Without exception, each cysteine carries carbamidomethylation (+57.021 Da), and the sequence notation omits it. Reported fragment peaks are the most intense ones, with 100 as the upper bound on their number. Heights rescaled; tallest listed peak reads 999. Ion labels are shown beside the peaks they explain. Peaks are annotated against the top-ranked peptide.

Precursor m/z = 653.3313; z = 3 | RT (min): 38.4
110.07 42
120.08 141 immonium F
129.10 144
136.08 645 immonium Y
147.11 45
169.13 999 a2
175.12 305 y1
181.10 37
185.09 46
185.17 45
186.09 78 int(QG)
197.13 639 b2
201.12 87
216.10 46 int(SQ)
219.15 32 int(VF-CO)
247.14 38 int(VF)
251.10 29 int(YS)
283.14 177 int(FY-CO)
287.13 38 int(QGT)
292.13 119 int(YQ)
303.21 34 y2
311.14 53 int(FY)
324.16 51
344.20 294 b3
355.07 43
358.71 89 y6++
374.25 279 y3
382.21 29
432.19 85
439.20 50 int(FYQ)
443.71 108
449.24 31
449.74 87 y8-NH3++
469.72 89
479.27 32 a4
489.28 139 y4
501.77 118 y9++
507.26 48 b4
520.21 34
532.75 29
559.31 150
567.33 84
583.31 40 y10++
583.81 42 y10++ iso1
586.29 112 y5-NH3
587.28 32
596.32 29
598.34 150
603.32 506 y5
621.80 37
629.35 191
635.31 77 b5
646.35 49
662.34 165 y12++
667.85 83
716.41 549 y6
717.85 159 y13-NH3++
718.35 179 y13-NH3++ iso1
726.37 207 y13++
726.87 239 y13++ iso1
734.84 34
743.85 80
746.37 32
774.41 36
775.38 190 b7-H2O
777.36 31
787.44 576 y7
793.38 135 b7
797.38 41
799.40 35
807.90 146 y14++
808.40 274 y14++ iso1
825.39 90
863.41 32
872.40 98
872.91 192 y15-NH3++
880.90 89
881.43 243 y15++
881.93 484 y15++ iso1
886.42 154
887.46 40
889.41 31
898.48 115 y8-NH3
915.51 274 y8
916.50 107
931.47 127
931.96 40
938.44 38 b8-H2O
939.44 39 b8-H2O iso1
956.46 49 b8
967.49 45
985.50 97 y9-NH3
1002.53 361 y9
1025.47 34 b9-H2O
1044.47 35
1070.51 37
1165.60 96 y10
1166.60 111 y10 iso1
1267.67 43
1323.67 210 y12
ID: PVFYQGTYSQALNDAKR (confident)
Formula: C88H132N24O27
Monoisotopic mass: 1956.9694 Da
Error: +1.4 ppm
Protein: FAS-associated factor 2 (FAF2, Q96CS3)

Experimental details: Origin (species): Homo sapiens. MS/MS fragmentation: HCD.